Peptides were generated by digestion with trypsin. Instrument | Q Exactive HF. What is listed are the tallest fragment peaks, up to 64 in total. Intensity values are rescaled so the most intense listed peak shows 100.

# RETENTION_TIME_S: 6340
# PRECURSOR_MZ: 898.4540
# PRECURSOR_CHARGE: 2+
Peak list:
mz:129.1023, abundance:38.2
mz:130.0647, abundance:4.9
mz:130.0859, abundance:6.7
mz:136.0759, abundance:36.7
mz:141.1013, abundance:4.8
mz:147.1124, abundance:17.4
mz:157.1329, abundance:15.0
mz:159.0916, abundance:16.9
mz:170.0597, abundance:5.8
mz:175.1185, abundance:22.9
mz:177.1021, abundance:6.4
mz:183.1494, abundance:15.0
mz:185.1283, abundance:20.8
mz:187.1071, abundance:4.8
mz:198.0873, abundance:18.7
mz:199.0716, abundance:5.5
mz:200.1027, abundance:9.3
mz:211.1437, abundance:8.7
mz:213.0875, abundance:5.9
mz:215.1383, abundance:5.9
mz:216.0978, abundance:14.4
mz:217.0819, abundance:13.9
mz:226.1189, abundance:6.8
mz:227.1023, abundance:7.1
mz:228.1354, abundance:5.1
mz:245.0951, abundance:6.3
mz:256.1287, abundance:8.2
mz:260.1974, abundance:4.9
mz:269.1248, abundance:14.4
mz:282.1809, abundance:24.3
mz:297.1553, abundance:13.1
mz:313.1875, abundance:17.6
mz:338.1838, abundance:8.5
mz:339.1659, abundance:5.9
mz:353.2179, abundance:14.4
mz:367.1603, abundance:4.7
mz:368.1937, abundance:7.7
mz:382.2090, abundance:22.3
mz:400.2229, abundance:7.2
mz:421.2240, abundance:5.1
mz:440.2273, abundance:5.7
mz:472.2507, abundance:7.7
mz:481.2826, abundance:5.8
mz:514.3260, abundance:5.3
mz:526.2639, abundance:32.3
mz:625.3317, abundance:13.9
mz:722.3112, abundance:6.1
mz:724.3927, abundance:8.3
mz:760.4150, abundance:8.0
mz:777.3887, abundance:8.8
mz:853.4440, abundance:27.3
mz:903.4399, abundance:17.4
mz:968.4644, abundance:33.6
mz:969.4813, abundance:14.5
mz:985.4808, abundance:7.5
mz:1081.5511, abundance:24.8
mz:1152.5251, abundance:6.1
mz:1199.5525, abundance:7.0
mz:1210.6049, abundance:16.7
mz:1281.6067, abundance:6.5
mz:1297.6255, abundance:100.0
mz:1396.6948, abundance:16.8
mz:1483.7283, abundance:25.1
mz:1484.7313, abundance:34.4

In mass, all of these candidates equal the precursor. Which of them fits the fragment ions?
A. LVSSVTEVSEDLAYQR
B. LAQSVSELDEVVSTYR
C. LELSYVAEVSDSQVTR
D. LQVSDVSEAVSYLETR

B - LAQSVSELDEVVSTYR.

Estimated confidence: 99%
Peaks accounted for: 136.08 [Imm-Y]; 157.13 [a2]; 175.12 [y1]; 185.13 [b2]; 187.11 [SV internal]; 198.09 [QS-18 internal]; 199.07 [SE-18 internal]; 200.10 [AQ internal]; 216.10 [QS internal]; 217.08 [SE internal]; 313.19 [b3]; 338.18 [y2]; 382.21 [b4-18]; 400.22 [b4]; 421.22 [y3-18]; 481.28 [b5-18]; 526.26 [y4]; 625.33 [y5]; 724.39 [y6]; 853.44 [y7]; 968.46 [y8]; 1081.55 [y9]; 1210.60 [y10]; 1297.63 [y11]; 1396.69 [y12]; 1483.73 [y13]; 1484.73 [y13 iso1]